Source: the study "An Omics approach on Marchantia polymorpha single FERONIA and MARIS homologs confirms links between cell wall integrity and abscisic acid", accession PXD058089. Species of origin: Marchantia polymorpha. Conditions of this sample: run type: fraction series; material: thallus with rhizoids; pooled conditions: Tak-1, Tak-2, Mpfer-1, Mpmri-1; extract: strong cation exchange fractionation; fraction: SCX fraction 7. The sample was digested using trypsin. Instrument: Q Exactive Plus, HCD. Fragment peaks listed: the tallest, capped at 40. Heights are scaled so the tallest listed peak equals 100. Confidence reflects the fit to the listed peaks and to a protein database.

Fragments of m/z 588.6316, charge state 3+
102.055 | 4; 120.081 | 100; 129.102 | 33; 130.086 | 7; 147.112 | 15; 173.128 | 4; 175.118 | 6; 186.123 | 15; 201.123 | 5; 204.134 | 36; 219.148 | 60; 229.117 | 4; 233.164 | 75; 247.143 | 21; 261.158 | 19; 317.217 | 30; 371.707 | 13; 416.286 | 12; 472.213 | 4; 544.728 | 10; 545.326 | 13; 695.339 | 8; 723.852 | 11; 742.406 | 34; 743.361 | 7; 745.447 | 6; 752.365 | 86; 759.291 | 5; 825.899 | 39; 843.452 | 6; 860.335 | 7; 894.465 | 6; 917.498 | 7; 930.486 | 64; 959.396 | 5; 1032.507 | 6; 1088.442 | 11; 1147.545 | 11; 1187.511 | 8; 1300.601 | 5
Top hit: IFGGGGKDDGDTVEVLGK (99%)
Modifications: none
Elemental formula: C76H122N20O28
Error: -0.4 ppm
Explained intensity: 69%
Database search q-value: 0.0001
Residues whose order the peaks leave open: G5-K7, G10-D11, T12-V13
Peak assignments: {"147.112": "y1", "204.134": "y2", "317.217": "y3", "416.286": "y4", "545.326": "y5", "745.447": "y7", "917.498": "y9", "1032.507": "y10", "1147.545": "y11", "695.339": "y14^2", "723.852": "y15^2", "752.365": "y16^2", "825.899": "y17^2", "261.158": "b2", "129.102": "y1-18", "130.086": "y1-17", "186.123": "y2-18", "843.452": "y8-17", "743.361": "y16-18^2", "233.164": "a2", "173.128": "int TV-28", "201.123": "int TV", "229.117": "int VE", "102.055": "imm E", "120.081": "imm F"}